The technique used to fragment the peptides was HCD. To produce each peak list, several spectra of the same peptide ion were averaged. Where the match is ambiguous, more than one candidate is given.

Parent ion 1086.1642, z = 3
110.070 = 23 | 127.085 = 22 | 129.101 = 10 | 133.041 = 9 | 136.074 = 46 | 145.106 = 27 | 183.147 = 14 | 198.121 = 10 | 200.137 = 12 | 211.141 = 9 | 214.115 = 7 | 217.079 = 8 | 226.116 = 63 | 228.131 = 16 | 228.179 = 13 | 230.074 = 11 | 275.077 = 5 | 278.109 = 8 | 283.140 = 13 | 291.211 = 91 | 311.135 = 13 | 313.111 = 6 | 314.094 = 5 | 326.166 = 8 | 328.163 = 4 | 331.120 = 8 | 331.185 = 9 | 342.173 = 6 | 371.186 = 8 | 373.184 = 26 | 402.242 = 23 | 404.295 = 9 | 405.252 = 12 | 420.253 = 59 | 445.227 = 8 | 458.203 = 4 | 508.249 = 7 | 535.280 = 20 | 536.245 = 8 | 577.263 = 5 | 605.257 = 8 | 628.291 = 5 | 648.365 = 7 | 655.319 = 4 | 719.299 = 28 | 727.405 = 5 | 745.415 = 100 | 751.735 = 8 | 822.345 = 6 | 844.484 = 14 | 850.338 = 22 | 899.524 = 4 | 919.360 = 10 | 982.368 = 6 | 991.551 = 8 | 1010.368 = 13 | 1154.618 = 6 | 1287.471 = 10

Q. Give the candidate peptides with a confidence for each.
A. [+144.1021]-WNC[+57.0215]NMC[+57.0215]YNINDTPQFYFVPLDEK[+144.1021]
Chance of being right: 99%

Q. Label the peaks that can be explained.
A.
291.21: y1+
420.25: y2+
535.28: y3+
648.37: y4+
745.42: y5+
844.48: y6+
991.55: y7+
1154.62: y8+
331.19: b1+
445.23: b2+
605.26: b3+
719.30: b4+
850.34: b5+
1010.37: b6+
1287.47: b8+
402.24: y2-H2O+
727.41: y5-H2O+
577.26: a3+
822.35: a5+
982.37: a6+
183.15: internal-PL-CO
198.12: internal-PQ-CO
200.14: internal-NI-CO
211.14: internal-PL
217.08: internal-DT
226.12: internal-PQ
228.13: internal-NI
230.07: internal-ND
275.08: internal-NC[+57.0215]
278.11: internal-YN
283.14: internal-FY-CO
311.14: internal-FY
313.11: internal-NDT-H2O
326.17: internal-PLD
331.12: internal-NDT
342.17: internal-NIN
373.18: internal-PQF
458.20: internal-FYF
536.25: internal-PQFY
133.04: imm C(cam)
136.07: imm Y
145.11: tag ion